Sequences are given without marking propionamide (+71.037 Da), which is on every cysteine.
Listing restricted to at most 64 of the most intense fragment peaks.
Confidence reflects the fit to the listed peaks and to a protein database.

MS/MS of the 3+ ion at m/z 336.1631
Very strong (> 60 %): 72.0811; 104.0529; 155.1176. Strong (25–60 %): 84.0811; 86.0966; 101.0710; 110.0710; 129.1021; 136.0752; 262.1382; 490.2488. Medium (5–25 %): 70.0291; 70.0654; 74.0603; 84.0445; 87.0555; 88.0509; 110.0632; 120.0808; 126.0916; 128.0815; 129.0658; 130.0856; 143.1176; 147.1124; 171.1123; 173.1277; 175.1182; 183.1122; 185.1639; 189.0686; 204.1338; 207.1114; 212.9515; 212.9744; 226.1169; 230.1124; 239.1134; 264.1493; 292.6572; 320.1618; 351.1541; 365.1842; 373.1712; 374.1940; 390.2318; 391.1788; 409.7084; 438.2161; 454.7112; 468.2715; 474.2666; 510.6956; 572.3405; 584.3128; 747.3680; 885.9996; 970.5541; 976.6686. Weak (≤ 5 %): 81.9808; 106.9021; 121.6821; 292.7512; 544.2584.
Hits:
* MGAYGHSVGK [99%]
PTMs: none
Calculated monoisotopic mass: 1005.4702 Da
Share of listed intensity explained: 46%
Protein match: Kynureninase (KYNU, A0A3Q1MGN6)
Species: Bos taurus
What each peak is:
y1 +K	147.1124
y1++	74.0603
y2 +G	204.1338
y4 +SV	390.2318
y5++ +H	264.1493
y6 +G	584.3128
y6++	292.6572
y7 +Y	747.3680
y7++	374.1940
y8++ +A	409.7084
y9++ +G	438.2161
b2 +MG	189.0686
y1-H2O	129.1021
y1-NH3	130.0856
y7-H2O++	365.1842
Imm-V	72.0811
Imm-K-NH3	84.0811
Imm-M	104.0529
Imm-H	110.0710
Imm-Y	136.0752

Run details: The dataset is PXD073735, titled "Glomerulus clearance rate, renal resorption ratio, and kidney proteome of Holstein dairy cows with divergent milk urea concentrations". Material from Bos taurus was analysed. Sample conditions: strain: German Holstein; material: kidney cortex and medulla; medium: total mixed ration, 15% crude protein. The peptides come from proteins digested with trypsin. Acquisition instrument: Q Exactive HF.